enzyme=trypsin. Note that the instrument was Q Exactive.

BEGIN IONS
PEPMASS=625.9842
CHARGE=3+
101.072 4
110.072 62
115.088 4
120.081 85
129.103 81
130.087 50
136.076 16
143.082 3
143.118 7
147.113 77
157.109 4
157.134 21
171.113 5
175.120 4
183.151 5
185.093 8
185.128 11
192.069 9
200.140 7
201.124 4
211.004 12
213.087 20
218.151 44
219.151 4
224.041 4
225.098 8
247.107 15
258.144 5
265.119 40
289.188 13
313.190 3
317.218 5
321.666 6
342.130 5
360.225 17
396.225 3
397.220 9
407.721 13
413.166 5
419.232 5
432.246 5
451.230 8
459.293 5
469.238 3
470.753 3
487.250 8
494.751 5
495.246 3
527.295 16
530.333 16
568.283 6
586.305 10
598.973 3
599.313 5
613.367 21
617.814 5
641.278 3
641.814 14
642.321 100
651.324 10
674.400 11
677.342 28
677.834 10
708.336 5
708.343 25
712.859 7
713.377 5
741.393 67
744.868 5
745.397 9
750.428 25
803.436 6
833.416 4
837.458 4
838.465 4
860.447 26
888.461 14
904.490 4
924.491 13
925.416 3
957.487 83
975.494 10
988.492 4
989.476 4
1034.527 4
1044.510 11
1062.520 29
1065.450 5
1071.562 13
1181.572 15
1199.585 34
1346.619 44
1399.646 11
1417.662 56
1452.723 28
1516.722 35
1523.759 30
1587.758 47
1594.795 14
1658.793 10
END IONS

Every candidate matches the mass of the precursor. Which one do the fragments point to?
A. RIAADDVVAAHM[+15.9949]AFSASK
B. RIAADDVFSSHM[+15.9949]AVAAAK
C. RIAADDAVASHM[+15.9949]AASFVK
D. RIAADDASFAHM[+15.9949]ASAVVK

The answer is B. Series b and y, matched ions: 7 for A, 25 for B, 5 for C and 5 for D.

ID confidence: 99%
Annotated peaks: 110.072: imm(H); 115.088: int. AA-CO; 120.081: imm(F); 129.103: y1-H2O; 130.087: y1-NH3; 143.082: int. AA; 143.118: int. AV-CO; 147.113: y1; 157.134: int. IA-CO; 171.113: int. AV; 185.128: int. IA; 200.140: y2-H2O; 201.124: y2-NH3; 218.151: y2; 225.098: int. SH; 289.188: y3; 313.190: int. AVAA; 321.666: b6++; 360.225: y4; 407.721: y8++; 419.232: y9-CH4SO++; 451.230: y9++; 459.293: y5; 494.751: y10++; 527.295: b5; 530.333: y6; 568.283: y11++; 613.367: y7-CH4SO; 617.814: y12++; 642.321: b6; 741.393: b7; 750.428: y8-CH4SO; 837.458: y9-CH4SO; 888.461: b8; 924.491: y10-CH4SO; 957.487: b9-H2O; 975.494: b9; 988.492: y10; 1034.527: a10; 1044.510: b10-H2O; 1062.520: b10; 1071.562: y11-CH4SO; 1181.572: b11-H2O; 1199.585: b11; 1346.619: b12; 1399.646: b13-H2O; 1417.662: b13; 1452.723: b14-CH4SO; 1516.722: b14; 1523.759: b15-CH4SO; 1587.758: b15; 1594.795: b16-CH4SO; 1658.793: b16